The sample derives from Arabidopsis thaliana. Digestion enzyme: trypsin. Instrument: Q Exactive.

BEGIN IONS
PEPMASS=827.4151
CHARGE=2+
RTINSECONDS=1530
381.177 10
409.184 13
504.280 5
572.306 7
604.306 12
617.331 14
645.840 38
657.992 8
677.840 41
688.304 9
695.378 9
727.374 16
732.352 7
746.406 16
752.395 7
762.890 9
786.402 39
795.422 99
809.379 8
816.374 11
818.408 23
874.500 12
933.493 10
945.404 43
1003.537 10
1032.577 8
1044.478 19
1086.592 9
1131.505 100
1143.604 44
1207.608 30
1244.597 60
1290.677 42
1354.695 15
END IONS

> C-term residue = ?
Arginine (R)

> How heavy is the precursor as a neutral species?
(m/z − 1.00728) × 2 = 1652.816 Da.

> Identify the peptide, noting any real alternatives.
EAVFGM[Oxidation]EKEIEISR, probability 99%

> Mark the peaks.
  1143.604 y10-CH4SO
  1290.677 y11-CH4SO
  677.840 y11++
  645.840 y11-CH4SO++
  1207.608 y10
  818.408 p-H2O++
  746.406 y6
  727.374 y12++
  604.306 y10++
  874.500 y7
  1003.537 y8
  695.378 y12-CH4SO++
  762.890 y13++
  572.306 y10-CH4SO++
  504.280 y4

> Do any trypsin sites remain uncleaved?
Uncut after K8; total 1.

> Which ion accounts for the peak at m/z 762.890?
Peak at m/z 762.890, assigned y13++: the last 13 residues (AVFGMEKEIEISR), charge 2+.

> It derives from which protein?
Chaperone protein dnaJ A6, chloroplastic (DJA6, Q9SJZ7), residues 207 to 220; the same sequence is also encoded elsewhere (other genes: 1).

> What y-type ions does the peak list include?
y4, y6, y7, y8, y10, y11, y12 and y13.